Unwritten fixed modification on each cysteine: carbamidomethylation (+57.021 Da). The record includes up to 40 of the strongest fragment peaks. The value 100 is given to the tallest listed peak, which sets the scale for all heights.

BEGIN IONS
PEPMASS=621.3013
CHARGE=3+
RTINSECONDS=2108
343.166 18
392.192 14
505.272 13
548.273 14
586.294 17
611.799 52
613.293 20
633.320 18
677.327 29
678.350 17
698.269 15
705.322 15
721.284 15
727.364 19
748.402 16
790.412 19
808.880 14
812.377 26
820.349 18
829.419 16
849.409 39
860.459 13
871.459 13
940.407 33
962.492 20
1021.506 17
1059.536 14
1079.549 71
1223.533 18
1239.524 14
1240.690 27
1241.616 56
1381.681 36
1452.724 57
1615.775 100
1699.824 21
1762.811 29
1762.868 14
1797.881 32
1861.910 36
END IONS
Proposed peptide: VM[Oxidation]YANIDQYKDLNMK 0.99
Modifications: oxidation on M2
Elemental formula: C81H128N20O26S2
Precursor mass error: +3.8 ppm
Neutral mass: 1860.882 Da
Peak annotations:
- 1615.78: y_13
- 1452.72: y_12
- 1381.68: y_11
- 1762.81: y_14
- 613.29: b_10-NH3++
- 1021.51: y_8-H2O
- 748.40: y_6
- 392.19: y_3
- 505.27: y_4

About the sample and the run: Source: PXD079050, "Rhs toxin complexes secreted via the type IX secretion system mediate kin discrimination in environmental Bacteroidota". Source species: Chryseobacterium nematophagum. Overnight culture supernatants were filtered and proteins precipitated with TCA, then digested with trypsin by FASP. Peptides were run by nanoLC on a C18 Aurora column coupled to a timsTOF HT in DDA-PASEF mode. The sample: material: culture supernatant (secreted proteins); genotype: wild type; time: overnight culture; extract: TCA precipitation. Proteolysis was carried out with trypsin. MS instrument: timsTOF HT.